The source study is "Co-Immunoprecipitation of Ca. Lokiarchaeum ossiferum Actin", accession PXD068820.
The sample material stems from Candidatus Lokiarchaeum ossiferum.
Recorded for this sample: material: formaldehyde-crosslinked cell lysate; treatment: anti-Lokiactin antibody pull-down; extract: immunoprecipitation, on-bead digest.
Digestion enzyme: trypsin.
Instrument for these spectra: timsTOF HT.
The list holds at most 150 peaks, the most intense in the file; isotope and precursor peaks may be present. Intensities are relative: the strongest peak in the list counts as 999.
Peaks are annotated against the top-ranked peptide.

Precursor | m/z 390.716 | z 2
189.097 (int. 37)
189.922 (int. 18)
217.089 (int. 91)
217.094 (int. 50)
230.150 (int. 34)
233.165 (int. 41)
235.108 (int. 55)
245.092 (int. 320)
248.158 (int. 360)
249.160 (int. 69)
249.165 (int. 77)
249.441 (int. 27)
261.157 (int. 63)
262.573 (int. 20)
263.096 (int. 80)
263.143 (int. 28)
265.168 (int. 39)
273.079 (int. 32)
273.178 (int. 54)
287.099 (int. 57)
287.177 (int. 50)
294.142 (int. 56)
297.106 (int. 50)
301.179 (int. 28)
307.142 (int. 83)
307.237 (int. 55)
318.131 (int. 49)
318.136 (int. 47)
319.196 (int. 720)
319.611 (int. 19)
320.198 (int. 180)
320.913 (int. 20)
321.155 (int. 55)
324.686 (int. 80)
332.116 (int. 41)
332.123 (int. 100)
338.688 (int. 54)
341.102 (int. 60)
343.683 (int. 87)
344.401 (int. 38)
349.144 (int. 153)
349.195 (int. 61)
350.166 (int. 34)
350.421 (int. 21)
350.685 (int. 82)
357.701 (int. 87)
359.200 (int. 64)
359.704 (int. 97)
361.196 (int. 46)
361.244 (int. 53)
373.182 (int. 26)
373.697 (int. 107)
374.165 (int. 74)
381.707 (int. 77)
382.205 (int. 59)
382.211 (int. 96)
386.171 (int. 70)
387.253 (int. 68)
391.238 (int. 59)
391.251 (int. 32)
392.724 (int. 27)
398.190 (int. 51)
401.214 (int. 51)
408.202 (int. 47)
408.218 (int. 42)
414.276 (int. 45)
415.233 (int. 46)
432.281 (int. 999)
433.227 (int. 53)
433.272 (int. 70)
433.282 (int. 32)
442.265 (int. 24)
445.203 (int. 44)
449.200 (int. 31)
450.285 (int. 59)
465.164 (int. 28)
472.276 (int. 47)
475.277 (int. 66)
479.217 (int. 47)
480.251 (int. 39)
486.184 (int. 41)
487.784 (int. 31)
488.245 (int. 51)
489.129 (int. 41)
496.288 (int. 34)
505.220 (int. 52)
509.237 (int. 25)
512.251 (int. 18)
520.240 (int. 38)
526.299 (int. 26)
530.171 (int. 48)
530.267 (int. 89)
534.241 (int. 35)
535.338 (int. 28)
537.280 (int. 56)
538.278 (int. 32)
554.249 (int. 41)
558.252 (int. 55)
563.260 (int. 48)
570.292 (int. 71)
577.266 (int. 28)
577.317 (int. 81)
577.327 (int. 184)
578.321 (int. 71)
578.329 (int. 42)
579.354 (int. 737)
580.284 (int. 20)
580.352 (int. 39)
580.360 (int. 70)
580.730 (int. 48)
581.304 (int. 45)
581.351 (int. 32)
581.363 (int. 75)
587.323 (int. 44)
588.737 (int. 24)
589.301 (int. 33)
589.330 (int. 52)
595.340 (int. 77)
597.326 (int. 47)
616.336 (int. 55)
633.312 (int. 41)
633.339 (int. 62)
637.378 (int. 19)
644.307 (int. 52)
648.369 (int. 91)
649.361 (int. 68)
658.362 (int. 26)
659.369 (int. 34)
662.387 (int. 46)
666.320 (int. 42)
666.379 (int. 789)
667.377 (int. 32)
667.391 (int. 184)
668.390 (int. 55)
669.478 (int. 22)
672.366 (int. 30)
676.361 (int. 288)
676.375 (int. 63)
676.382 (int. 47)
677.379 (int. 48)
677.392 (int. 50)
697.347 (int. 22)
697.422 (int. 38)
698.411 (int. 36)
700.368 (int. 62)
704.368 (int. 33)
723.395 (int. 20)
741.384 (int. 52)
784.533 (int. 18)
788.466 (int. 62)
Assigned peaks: 217.094 (internal SF-H2O); 230.150 (y2-H2O); 233.165 (internal FL-CO); 235.108 (internal SF); 248.158 (y2); 249.160 (y2 13C); 261.157 (internal FL); 319.196 (y3); 320.198 (y3 13C); 321.155 (a3); 324.686 (y6-H2O²⁺); 332.123 (b3-NH3); 349.144 (b3); 381.707 (precursor-H2O²⁺); 382.205 (precursor-H2O²⁺ 13C); 414.276 (y4-H2O); 432.281 (y4); 433.282 (y4 13C); 445.203 (b4-NH3); 579.354 (y5); 580.352 (y5 13C); 580.360 (y5 13C); 648.369 (y6-H2O); 649.361 (y6-NH3); 666.379 (y6); 667.377 (y6 13C)
Best hit: NSFLATK [90%]
Modified residues: none | Theoretical neutral mass: 779.4178 Da | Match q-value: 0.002 | Species: Candidatus Lokiarchaeum | Measured neutral mass: 779.417 Da